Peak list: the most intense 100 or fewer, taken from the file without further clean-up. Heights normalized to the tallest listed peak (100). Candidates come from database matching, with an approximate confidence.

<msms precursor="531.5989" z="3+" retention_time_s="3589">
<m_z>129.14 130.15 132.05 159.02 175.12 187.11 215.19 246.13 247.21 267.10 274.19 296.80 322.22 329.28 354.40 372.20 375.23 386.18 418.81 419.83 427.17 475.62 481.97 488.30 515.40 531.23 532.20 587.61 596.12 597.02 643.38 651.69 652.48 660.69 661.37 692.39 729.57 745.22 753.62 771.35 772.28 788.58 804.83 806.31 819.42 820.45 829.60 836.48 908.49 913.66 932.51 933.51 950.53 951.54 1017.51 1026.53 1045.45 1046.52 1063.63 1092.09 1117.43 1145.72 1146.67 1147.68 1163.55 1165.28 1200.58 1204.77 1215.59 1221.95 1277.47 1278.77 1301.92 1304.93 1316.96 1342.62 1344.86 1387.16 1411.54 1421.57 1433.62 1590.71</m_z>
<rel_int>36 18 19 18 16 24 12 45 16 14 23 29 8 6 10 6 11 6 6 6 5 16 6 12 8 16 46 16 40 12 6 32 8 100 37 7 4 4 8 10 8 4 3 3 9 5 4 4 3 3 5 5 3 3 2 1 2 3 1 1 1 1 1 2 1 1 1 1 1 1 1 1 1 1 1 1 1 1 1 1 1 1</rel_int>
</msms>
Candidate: SWEQLLEDNRFR
Chance of being right: 0.99
Alternative assignments: nothing close
PTMs: none; Calculated mass: 1591.7743 Da; Mass error: +0.4 ppm; Explained intensity: 48%; From protein: tRNA (34-2'-O)-methyltransferase regulator WDR6 (Wdr6, Q99ME2); Taxon: Mus musculus; Neutral mass: 1591.775 Da; Residues whose order the peaks leave open: Q4-L5, N9-R10
Explained peaks: 660.69 [y10^2] | 246.13 [a2] | 596.12 [y9^2] | 651.69 [y10-H2O^2 or y10-NH3^2] | 296.80 [y4^2] | 274.19 [b2] | 159.02 [Imm-W] | 475.62 [y7^2] | 175.12 [y1] | 375.23 [a3] | 354.40 [y5^2] | 819.42 [y6-NH3] | 753.62 [y11^2] | 322.22 [y2] | 418.81 [y6^2] | 932.51 [y7-NH3] | 820.45 [y6-NH3 isotope] | 836.48 [y6]

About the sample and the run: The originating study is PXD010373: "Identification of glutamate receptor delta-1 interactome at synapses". The sample was sourced from Mus musculus. The sample: strain: Swiss; material: brain synaptic membrane fraction; time: postnatal day 15; extract: immunoprecipitation, on-bead tryptic digest. The enzyme used for digestion was trypsin. Acquired on Orbitrap Fusion Lumos with HCD. Fragment masses are of low resolution, good to about 0.5 m/z.